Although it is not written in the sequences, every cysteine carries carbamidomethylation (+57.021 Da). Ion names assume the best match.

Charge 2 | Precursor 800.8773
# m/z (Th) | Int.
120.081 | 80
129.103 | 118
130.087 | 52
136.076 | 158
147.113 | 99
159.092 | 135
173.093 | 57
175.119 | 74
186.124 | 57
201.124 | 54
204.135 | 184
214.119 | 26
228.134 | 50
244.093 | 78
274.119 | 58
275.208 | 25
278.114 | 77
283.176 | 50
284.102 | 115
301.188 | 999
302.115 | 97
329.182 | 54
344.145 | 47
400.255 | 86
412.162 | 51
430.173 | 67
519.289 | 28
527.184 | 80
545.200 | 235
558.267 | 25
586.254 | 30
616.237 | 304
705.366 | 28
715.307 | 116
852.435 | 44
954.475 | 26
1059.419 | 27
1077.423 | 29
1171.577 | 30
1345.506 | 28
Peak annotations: y1-H2O 129.103, y1-NH3 130.087, y1 147.113, imm W 159.092, y2-H2O 186.124, y2 204.135, internal VQ 228.134, internal QD 244.093, a2 274.119, y3-H2O 283.176, b2-H2O 284.102, y3 301.188, b2 302.115, y4 400.255, b3-H2O 412.162, b3 430.173, b4-H2O 527.184, b4 545.200, b5 616.237, b6 715.307, y11 1171.577
Peptide matches:
- (+27.99)-SWQDAVQDGWVPGK, probable
Modified residues: formylation on the N-terminus | Elemental formula: C72H101N19O23 | Theoretical neutral mass: 1599.7318 Da | Share of listed intensity explained: 77% | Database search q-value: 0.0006 | From protein: Ketol-acid reductoisomerase, mitochondrial (SMACR_03111, A0A8S8ZUD5) | Position in protein: 118-131 | Neutral mass: 1599.740 Da

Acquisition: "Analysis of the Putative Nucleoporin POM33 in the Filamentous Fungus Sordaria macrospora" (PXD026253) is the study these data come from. Origin (species): Sordaria macrospora. Sample details: material: mycelium; medium: biomalt maize medium (BMM), liquid; time: 3 days growth; extract: anti-TagRFP-T pulldown, in-gel tryptic digest. The sample was digested using trypsin. MS/MS acquired on Q Exactive HF. The software merged each recognised isotope cluster into one peak at charge 1.